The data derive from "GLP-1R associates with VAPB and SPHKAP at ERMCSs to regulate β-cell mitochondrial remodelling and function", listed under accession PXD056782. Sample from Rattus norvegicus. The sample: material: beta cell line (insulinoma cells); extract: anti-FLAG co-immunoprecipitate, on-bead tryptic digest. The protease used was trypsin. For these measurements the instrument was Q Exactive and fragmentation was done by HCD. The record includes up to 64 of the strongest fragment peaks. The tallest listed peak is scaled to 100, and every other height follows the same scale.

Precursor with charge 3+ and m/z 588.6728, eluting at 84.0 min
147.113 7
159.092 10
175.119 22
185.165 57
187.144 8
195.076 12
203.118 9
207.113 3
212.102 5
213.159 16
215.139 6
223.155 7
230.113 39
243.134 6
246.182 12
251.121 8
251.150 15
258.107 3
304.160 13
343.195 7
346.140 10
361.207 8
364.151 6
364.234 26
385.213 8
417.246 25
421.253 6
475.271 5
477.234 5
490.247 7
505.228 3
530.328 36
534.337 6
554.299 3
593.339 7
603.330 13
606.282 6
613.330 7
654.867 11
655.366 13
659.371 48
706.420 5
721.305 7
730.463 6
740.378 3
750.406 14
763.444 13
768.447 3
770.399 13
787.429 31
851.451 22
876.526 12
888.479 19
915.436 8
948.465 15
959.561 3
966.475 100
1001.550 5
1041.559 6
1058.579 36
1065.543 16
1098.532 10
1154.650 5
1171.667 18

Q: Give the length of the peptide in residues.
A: It has 15 residues.

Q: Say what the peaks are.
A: 175.119 (y1) | 187.144 (int LT-28) | 212.102 (b2-18) | 215.139 (int LT) | 223.155 (int LH-28) | 230.113 (b2) | 243.134 (int EL) | 251.150 (int LH) | 258.107 (int QE) | 304.160 (y2) | 343.195 (b3) | 364.234 (int LLH) | 385.213 (y6-18^2+) | 417.246 (y3) | 421.253 (int LHLG) | 530.328 (y4) | 593.339 (b5) | 654.867 (y11^2+) | 655.366 (y11^2+ isotope) | 659.371 (y5) | 706.420 (b6) | 763.444 (b7) | 770.399 (y6-17) | 787.429 (y6) | 876.526 (b8) | 888.479 (y7) | 959.561 (b9-18) | 1001.550 (y8) | 1041.559 (y9-17) | 1058.579 (y9) | 1154.650 (y10-17) | 1171.667 (y10)

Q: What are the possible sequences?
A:
#1 TQLLHLGLTQELIER (confidence 0.99)

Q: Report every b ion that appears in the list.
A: b2, b3, b5, b6, b7 and b8.